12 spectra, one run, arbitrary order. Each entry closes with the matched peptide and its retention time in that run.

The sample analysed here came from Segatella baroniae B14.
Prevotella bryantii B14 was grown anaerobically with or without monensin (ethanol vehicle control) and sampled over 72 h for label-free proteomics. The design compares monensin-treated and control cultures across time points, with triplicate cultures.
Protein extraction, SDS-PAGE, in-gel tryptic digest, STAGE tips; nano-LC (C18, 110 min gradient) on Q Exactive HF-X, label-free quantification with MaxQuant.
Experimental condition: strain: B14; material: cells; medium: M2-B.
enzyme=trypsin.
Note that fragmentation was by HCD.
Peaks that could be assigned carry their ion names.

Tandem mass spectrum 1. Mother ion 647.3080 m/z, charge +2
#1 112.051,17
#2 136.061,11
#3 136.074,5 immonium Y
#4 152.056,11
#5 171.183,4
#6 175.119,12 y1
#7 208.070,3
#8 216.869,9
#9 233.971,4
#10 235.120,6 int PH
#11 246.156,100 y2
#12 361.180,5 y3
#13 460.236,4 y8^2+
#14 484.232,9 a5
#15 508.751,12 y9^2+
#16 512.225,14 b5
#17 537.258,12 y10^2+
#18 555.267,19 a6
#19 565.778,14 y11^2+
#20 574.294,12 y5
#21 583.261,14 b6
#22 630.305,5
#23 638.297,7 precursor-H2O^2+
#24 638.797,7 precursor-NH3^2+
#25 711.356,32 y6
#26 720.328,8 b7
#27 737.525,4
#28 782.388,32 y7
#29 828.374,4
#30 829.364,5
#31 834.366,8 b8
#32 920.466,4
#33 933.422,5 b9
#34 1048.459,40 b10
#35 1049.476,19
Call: YGGPHAHNVDAR - 99%
Eluted at 26.1 min

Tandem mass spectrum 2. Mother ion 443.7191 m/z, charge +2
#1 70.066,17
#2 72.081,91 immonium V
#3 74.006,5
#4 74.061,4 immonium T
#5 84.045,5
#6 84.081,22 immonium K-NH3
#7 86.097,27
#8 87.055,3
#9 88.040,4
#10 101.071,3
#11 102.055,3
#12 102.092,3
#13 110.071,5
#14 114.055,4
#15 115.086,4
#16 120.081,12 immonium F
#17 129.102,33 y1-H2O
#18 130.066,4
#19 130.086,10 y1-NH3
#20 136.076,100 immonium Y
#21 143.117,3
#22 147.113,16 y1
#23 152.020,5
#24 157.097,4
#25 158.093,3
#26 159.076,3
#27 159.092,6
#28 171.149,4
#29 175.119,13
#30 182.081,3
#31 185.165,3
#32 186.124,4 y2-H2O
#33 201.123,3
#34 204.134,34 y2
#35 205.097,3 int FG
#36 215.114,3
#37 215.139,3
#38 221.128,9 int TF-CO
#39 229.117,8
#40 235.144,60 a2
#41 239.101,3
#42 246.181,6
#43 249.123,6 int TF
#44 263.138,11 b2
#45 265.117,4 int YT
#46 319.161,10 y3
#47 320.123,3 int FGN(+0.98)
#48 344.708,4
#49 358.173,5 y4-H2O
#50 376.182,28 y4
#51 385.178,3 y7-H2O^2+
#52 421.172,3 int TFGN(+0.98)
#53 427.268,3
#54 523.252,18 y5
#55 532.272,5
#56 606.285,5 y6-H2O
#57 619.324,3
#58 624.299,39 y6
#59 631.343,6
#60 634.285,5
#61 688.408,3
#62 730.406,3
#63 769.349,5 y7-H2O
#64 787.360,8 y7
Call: VYTFGN(+0.98)GK - 99%
Eluted at 41.0 min

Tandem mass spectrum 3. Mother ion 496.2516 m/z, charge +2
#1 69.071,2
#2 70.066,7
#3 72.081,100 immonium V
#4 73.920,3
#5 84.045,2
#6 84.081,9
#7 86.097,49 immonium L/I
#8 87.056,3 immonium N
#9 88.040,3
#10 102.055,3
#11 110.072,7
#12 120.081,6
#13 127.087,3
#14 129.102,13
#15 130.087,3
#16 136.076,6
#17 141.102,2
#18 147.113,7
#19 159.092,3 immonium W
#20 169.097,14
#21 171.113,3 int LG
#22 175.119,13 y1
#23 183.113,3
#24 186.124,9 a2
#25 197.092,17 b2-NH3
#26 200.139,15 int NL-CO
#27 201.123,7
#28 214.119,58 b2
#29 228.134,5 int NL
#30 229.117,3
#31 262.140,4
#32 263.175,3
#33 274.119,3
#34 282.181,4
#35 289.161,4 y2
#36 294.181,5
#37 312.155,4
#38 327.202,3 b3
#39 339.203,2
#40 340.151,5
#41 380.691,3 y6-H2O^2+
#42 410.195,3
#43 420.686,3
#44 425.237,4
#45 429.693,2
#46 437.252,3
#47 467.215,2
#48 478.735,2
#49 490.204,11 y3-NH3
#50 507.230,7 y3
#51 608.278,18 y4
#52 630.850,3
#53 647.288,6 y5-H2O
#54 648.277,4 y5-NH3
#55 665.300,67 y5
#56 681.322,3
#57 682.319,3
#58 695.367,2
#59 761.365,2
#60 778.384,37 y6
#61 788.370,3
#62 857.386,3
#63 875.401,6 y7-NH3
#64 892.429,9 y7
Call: VNLGTW(+31.99)NR - 90%
Eluted at 46.1 min

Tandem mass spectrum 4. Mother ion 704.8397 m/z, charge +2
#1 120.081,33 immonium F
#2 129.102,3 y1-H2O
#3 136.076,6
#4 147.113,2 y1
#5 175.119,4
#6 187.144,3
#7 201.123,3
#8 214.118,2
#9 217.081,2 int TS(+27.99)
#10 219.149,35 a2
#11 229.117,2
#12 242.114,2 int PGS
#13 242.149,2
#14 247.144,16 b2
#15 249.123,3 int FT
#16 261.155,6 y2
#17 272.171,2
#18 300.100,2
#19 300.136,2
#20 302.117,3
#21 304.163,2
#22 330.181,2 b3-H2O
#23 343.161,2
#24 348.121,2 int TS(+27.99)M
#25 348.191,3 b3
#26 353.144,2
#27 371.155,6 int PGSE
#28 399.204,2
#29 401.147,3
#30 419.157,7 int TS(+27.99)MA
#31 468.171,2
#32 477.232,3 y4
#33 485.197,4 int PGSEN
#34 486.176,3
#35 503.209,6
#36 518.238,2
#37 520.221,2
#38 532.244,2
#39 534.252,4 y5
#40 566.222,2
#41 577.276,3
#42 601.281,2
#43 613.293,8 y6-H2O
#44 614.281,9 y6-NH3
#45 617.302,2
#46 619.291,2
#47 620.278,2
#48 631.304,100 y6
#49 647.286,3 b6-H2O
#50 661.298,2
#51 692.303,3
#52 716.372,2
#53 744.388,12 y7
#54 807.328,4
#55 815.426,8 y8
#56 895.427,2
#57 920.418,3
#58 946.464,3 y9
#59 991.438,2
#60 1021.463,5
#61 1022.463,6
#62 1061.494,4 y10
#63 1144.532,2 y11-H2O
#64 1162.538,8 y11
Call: VFTS(+27.99)MAIPGSENK - 90%
Eluted at 59.2 min

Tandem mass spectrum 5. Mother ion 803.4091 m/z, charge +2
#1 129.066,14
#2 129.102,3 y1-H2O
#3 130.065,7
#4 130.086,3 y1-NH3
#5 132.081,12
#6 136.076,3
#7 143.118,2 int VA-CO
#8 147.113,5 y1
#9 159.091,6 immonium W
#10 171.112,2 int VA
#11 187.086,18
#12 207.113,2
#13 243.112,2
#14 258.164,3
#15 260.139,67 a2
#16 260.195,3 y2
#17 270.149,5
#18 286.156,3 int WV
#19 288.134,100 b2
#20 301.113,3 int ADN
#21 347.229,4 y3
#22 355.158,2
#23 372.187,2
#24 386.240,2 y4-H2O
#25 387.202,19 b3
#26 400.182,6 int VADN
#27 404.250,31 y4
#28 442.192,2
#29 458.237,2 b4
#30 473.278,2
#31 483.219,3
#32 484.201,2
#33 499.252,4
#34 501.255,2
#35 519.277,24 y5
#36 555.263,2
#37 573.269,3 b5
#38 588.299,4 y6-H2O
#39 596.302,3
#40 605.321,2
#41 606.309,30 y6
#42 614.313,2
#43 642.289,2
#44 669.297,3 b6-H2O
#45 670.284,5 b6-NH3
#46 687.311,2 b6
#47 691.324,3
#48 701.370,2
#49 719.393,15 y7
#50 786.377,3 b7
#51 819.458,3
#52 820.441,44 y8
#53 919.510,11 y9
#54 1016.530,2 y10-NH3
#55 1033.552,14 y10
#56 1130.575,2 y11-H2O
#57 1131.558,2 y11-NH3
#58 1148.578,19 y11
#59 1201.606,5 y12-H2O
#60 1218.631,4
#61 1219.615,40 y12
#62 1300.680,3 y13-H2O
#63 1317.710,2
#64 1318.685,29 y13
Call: TWVADNVTLSN(+0.98)GSIK - 99%
Eluted at 61.3 min

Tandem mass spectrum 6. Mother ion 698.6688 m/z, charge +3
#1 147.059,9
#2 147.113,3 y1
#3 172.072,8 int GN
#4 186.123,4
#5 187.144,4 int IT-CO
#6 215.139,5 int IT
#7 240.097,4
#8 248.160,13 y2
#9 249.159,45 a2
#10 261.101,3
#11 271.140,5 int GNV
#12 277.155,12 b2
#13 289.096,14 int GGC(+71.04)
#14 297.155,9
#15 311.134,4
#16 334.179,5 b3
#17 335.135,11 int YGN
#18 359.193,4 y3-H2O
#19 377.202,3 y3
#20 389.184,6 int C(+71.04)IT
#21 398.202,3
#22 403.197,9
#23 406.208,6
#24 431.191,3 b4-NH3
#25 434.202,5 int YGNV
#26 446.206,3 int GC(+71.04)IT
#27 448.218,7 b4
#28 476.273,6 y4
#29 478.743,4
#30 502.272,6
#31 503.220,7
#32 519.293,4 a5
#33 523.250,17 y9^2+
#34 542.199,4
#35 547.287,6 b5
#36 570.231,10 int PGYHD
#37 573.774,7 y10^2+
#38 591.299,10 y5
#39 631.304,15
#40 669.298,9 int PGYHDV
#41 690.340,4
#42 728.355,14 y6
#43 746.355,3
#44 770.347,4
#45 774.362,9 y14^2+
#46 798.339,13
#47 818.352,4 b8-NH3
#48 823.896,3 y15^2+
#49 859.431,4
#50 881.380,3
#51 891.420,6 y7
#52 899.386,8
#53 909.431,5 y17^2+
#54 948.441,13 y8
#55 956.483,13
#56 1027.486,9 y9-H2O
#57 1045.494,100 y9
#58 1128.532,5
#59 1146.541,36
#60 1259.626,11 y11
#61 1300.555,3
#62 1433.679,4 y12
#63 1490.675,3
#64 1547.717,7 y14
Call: LYGNVGGC(+71.04)ITPGYHDVETK - 90%
Eluted at 53.3 min

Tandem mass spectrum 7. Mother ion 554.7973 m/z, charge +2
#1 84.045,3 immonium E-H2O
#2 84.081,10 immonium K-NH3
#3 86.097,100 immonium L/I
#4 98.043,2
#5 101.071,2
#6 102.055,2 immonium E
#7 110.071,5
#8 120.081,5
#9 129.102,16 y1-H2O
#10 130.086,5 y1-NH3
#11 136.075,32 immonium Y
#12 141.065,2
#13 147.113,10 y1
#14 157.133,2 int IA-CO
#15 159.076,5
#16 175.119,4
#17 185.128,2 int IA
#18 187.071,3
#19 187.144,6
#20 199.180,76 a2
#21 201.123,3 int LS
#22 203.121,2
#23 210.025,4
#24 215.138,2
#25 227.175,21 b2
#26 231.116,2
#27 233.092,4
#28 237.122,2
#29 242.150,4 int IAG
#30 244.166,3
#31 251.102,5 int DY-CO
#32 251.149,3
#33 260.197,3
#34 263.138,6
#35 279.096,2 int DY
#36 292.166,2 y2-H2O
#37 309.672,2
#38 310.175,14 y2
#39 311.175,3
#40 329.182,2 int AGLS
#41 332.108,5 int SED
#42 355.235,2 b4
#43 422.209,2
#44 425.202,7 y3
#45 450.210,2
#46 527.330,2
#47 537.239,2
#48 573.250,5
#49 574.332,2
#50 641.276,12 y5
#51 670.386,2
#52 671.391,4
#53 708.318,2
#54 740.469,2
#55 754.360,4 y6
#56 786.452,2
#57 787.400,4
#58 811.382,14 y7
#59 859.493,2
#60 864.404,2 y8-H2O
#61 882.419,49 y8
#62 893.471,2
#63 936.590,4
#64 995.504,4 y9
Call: LIAGLSEDYK - 99%
Eluted at 53.2 min

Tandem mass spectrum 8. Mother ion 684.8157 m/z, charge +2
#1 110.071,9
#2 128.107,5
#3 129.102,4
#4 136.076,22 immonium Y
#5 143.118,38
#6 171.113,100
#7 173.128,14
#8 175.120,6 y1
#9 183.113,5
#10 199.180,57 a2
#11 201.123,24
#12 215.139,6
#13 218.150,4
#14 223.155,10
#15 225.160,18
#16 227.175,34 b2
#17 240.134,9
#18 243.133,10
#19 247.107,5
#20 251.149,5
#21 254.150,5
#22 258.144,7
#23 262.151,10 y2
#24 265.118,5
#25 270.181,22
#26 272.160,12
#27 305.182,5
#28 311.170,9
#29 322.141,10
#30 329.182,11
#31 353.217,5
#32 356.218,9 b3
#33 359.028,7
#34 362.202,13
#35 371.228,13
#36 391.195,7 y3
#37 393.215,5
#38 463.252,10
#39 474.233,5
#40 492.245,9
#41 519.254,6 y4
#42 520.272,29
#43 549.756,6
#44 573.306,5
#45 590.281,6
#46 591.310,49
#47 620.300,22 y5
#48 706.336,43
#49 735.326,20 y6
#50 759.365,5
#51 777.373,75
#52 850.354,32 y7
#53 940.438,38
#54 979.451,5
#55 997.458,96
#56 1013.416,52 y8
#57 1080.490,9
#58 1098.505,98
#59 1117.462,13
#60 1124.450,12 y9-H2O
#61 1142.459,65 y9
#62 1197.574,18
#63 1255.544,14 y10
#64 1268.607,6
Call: ILEYDDTQESR - 99%
Eluted at 42.3 min

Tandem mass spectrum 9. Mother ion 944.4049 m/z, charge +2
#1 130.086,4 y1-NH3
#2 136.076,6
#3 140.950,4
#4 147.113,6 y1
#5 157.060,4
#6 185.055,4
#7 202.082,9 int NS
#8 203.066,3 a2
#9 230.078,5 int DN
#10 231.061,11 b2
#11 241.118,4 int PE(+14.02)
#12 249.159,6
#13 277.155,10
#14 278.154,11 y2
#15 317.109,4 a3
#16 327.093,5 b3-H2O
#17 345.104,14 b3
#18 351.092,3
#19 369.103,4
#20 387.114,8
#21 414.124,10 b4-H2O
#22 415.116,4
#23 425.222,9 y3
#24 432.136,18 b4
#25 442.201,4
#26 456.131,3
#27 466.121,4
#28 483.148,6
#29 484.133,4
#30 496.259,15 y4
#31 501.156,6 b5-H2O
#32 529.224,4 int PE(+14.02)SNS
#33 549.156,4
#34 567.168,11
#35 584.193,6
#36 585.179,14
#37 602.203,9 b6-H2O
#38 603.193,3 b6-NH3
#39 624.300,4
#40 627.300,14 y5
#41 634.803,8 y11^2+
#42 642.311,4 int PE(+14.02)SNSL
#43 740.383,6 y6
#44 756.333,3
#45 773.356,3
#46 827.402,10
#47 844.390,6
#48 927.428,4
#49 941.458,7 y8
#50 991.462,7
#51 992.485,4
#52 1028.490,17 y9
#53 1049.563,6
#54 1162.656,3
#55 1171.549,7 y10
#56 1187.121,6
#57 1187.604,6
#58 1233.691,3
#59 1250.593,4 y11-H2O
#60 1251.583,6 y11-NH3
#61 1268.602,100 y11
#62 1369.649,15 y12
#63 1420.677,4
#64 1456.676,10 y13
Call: DDNSSTPE(+14.02)SNSLMAFMK - 90%
Eluted at 75.3 min

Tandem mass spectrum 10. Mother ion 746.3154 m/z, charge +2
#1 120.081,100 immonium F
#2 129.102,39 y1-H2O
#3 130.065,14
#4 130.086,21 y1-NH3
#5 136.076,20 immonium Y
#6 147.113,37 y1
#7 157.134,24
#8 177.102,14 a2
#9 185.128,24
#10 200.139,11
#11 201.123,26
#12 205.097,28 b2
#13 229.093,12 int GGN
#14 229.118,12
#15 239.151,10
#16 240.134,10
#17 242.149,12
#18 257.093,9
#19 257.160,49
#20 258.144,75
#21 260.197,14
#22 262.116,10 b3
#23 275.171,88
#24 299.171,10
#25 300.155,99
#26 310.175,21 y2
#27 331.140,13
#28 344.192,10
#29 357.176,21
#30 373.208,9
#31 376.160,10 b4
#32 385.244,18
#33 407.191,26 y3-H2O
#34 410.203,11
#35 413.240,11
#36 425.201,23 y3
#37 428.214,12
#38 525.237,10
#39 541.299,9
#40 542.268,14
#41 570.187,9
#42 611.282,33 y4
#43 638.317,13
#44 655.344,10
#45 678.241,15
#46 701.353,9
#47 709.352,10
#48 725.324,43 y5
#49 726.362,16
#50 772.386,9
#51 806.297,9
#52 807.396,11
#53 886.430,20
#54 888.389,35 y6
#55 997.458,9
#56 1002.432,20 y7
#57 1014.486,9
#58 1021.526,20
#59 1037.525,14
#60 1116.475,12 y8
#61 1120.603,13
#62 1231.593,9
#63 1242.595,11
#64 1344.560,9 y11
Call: FGGNNNYNWS(+27.99)YK - 90%
Eluted at 55.5 min

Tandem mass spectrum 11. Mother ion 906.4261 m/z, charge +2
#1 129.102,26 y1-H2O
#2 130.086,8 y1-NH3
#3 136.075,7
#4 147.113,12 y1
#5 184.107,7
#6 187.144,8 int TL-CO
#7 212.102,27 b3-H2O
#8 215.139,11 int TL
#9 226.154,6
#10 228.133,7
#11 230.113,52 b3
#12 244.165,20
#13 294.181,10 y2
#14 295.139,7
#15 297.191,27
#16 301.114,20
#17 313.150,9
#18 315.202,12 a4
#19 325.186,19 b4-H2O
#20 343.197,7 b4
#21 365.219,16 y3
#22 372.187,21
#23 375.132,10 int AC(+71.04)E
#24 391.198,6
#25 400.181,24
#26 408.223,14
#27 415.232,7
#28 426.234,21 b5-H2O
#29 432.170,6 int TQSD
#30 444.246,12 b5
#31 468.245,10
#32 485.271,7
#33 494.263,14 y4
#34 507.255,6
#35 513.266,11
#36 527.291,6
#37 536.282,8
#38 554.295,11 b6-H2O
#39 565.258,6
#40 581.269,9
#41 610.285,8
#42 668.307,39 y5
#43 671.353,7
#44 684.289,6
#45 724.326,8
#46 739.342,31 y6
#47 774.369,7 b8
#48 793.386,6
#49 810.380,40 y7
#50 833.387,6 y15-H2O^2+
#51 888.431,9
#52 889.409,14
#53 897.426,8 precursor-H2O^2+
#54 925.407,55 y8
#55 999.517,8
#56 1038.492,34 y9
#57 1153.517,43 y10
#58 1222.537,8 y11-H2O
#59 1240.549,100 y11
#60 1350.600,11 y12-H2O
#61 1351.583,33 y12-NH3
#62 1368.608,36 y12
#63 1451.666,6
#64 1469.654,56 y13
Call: AGTLTQSDIDAAC(+71.04)EAFK - 90%
Eluted at 62.4 min

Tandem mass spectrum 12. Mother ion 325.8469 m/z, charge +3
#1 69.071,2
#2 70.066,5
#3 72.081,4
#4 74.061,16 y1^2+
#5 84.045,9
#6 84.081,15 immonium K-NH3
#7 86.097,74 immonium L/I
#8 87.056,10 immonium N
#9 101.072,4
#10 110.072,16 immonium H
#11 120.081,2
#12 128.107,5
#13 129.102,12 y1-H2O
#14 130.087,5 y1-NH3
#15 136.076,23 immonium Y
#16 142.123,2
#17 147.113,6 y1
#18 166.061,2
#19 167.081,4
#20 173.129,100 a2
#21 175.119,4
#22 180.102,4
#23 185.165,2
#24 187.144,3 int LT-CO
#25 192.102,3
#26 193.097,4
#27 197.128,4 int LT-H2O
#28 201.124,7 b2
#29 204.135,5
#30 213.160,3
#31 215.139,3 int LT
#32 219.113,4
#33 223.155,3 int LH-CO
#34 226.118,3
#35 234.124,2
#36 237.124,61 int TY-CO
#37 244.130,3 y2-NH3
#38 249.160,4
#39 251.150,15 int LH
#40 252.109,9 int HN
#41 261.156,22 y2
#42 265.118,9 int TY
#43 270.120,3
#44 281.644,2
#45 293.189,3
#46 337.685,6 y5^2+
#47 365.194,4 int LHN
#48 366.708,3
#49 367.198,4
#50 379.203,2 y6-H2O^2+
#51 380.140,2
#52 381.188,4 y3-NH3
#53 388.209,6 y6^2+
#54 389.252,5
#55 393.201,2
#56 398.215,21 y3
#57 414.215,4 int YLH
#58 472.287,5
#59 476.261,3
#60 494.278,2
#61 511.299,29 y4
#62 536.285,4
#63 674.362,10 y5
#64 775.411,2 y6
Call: SLTYLHNK - 99%
Eluted at 33.8 min